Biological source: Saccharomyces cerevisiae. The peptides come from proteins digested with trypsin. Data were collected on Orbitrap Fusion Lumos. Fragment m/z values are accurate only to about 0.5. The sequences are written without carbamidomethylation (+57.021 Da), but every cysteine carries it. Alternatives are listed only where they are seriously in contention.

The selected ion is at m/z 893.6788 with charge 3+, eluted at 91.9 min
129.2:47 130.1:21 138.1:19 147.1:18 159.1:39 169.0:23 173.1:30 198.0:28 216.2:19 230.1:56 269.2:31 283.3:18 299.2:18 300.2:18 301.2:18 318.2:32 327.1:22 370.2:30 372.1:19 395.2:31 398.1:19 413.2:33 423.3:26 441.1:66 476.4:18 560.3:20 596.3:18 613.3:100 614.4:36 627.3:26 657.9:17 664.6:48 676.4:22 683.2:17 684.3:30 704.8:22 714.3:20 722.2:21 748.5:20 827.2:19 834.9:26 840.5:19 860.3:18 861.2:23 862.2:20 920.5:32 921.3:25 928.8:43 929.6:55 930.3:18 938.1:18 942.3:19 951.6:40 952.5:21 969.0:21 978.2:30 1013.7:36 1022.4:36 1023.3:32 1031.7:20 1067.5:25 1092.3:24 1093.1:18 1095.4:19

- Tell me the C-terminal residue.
  K, lysine.

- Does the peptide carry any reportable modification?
  Yes. To be listed: phosphorylation on S5 and phosphorylation on S16.

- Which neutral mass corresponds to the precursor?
  Using (m/z − 1.00728) × 3, the mass is 2678.015 Da.

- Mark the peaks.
  y(1) +K = 147.1, y(3) +GN = 318.2, y(5) +NQ = 560.3, y(7) +WN = 860.3, y(17)(2+) = 978.2, b(2) +DG = 173.1, b(3) +G = 230.1, b(4) +A = 301.2, y(1)-18 = 129.2, b(5)-98 = 370.2, b(6)-98 = 441.1, b(7)-98 = 627.3, b(8)-98 = 684.3, b(14)-98(2+) or y(12)-98(2+) = 664.6, W immonium = 159.1

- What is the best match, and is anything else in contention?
  DGGAS(+79.97)AWGNQDDGNRS(+79.97)AWNNQGNK, 0.99

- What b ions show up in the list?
  b2, b3 and b4.

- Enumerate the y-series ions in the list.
  y1, y3, y5, y7 and y17.

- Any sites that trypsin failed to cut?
  Number missed: 1, directly after R15.